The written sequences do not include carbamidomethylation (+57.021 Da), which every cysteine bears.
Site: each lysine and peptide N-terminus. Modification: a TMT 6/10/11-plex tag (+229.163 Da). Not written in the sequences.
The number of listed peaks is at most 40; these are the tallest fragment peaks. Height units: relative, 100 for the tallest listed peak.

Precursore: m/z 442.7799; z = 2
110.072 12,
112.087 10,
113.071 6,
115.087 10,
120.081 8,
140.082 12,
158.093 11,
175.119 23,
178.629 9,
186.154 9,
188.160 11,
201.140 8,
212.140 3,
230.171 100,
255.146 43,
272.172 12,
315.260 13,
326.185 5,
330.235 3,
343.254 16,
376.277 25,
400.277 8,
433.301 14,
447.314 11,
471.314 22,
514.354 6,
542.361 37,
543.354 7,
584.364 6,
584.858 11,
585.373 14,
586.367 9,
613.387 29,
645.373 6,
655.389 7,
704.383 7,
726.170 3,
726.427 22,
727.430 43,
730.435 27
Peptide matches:
1. LGAAAPR (prob. 99%)
PTMs: only the fixed ones
Precursor error: +1.1 ppm
Matched intensity: 46%
Cleavages seen: 5 of 6
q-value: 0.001
Source protein: 2'-5'-oligoadenylate synthase 3 (OAS3, Q9Y6K5)
Location: 47-53
Protein's organism: Homo sapiens
Measured neutral mass: 883.545 Da
Order not shown by the fragments: none
Identified fragments:
* 175.12 = y1
* 272.17 = y2
* 343.25 = b1
* 400.28 = b2
* 471.31 = b3
* 613.39 = b5
* 158.09 = y1-NH3
* 255.15 = y2-NH3
* 326.19 = y3-NH3
* 315.26 = a1
* 112.09 = immonium R-NH3
* 230.17 = tag ion

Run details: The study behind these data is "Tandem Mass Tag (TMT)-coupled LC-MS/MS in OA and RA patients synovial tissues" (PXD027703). Organism of origin: Homo sapiens. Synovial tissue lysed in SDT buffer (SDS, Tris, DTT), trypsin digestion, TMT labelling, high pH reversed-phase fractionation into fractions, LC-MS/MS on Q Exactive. Recorded for this sample: run type: fraction series; material: synovial tissue; mixed groups: rheumatoid arthritis pools and osteoarthritis pools; extract: high pH reversed-phase peptide fraction. Digestion protease: trypsin. Acquisition details: instrument Q Exactive, fragmentation HCD.